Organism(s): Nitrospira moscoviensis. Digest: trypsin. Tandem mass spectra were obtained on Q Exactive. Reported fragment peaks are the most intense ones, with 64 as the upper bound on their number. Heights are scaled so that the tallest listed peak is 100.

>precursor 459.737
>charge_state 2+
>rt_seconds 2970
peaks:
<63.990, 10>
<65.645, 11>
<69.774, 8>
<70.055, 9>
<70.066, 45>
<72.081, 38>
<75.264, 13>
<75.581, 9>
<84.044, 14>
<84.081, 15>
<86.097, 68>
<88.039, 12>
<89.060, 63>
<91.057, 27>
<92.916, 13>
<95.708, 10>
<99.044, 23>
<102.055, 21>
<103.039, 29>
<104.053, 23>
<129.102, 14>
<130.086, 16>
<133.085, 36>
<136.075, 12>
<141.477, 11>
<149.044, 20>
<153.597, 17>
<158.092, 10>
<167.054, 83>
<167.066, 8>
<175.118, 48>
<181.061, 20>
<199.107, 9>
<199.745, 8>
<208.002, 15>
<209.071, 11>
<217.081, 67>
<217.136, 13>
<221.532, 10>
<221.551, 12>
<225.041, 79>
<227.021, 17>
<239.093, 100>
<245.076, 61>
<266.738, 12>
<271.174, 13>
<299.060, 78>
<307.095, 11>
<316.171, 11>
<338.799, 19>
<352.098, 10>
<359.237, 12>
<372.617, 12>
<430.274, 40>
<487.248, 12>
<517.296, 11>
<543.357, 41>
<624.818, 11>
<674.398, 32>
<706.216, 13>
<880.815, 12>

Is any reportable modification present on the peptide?
No.

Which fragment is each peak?
175.118 -> y1; 359.237 -> y3; 430.274 -> y4; 543.357 -> y5; 674.398 -> y6; 245.076 -> b2; 158.092 -> y1-NH3; 271.174 -> y2-NH3; 88.039 -> a1; 217.081 -> a2; 84.044 -> imm. E-H2O; 86.097 -> imm. L/I; 102.055 -> imm. E; 104.053 -> imm. M

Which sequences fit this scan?
- DEMLAALR	near certain, 99%

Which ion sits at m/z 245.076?
The signal at m/z 245.076 is annotated b2: the first 2 residues (DE), charge 1+.